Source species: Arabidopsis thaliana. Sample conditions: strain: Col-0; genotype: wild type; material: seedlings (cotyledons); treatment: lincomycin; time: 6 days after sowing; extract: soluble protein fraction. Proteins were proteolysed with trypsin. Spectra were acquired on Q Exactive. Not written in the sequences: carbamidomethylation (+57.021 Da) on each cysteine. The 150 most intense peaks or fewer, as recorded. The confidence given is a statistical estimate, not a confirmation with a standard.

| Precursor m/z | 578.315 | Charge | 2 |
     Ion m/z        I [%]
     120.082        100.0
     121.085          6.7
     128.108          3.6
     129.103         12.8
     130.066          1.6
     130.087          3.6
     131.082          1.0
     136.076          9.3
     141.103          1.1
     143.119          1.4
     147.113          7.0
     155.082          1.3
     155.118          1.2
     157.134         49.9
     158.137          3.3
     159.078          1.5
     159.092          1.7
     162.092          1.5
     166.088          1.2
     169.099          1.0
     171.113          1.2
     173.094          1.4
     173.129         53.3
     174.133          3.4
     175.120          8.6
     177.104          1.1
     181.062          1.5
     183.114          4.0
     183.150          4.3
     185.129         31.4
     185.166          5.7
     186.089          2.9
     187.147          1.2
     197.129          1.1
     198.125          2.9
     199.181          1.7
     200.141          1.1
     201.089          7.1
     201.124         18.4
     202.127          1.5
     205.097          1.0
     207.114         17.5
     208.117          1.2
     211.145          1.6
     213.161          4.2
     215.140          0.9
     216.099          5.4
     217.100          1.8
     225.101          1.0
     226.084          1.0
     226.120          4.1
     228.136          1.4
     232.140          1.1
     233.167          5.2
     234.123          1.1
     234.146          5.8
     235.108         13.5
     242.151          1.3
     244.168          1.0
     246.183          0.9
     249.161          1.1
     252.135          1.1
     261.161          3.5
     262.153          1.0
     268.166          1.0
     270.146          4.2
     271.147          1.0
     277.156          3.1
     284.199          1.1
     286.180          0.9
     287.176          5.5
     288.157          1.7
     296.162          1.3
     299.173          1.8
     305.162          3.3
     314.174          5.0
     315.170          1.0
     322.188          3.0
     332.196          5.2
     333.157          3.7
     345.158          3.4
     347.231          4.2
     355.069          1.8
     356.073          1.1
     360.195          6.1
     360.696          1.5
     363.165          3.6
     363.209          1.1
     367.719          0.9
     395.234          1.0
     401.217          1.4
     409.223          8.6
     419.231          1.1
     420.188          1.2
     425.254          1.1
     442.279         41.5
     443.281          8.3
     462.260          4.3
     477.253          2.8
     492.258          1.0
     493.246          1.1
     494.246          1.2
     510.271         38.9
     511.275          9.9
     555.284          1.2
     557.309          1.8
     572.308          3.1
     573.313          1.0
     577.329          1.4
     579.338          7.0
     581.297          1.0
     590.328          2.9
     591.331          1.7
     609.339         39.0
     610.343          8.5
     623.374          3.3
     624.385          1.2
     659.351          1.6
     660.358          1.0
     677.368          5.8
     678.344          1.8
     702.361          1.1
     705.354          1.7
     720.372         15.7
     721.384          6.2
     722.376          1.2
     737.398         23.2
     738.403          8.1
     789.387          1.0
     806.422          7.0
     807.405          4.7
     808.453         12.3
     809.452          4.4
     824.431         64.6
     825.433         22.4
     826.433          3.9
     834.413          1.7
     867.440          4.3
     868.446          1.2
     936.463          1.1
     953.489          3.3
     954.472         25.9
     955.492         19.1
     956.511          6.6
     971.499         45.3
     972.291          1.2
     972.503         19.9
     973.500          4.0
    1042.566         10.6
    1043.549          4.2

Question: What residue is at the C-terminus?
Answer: Phenylalanine, symbol F.

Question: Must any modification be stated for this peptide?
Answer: No, there is none to report.

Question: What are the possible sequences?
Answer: ALFSQVTSRF - near certain

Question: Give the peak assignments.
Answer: 166.088: y1 | 322.188: y2 | 409.223: y3 | 510.271: y4 | 609.339: y5 | 737.398: y6 | 824.431: y7 | 971.499: y8 | 185.129: b2 | 332.196: b3 | 419.231: b4 | 305.162: y2-NH3 | 492.258: y4-H2O | 493.246: y4-NH3 | 720.372: y6-NH3 | 360.195: y6-H2O^2 | 806.422: y7-H2O | 807.405: y7-NH3 | 953.489: y8-H2O | 954.472: y8-NH3 | 477.253: y8-H2O^2 | 401.217: b4-H2O | 157.134: a2 | 173.129: internal VT-CO | 183.114: internal VT-H2O | 200.141: internal QV-CO | 201.124: internal VT | 207.114: internal FS-CO | 216.099: internal SQ | 217.100: internal FS-H2O | 228.136: internal QV | 233.167: internal LF-CO | 235.108: internal FS | 261.161: internal LF | 270.146: internal VTS-H2O | 288.157: internal VTS | 315.170: internal SQV | 120.082: Imm-F | 121.085: Imm-F isotope | 158.137: a2 isotope | 174.133: internal VT-CO isotope | 202.127: internal VT isotope | 208.117: internal FS-CO isotope | 271.147: internal VTS-H2O isotope | 360.696: y6-H2O^2 isotope | 511.275: y4 isotope | 610.343: y5 isotope | 738.403: y6 isotope | 825.433: y7 isotope | 826.433: y7 2nd isotope | 972.503: y8 isotope | 973.500: y8 2nd isotope

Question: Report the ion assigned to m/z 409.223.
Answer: The signal at m/z 409.223 is annotated y3: the last 3 residues (SRF), charge 1+.

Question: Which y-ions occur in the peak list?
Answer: y1, y2, y3, y4, y5, y6, y7 and y8.

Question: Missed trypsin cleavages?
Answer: The sequence shows 1: after R9.